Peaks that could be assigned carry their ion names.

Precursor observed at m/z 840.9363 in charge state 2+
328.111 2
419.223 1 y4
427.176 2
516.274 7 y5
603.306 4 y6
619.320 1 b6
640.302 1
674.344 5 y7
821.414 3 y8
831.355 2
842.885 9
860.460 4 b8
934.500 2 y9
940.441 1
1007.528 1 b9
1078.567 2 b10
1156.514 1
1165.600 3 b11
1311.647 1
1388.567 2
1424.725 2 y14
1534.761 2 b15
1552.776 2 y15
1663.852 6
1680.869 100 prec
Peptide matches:
- KQASGFQLFASPSGQK (confidence 99%)
Elemental formula: C75H117N21O23
Calculated mass: 1679.8631 Da
Precursor mass error: -3.0 ppm
Bonds covered: 10 of 15
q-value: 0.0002
Protein match: Lactotransferrin (Ltf, P08071)
Position in protein: 299-314
Species: Mus musculus
Residues the ladder does not order: A3-F6, S13-Q15

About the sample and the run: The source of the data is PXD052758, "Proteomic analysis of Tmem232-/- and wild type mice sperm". Source organism: Mus musculus. Sample conditions: material: sperm from caudal epididymis; time: 8 weeks old; multiplexed genotypes: Tmem232 knockout and wild type. The protein sample was treated with trypsin for digestion. Instrument: timsTOF Pro. Fragment peaks have been charge-reduced to 1+ wherever their charge could be determined.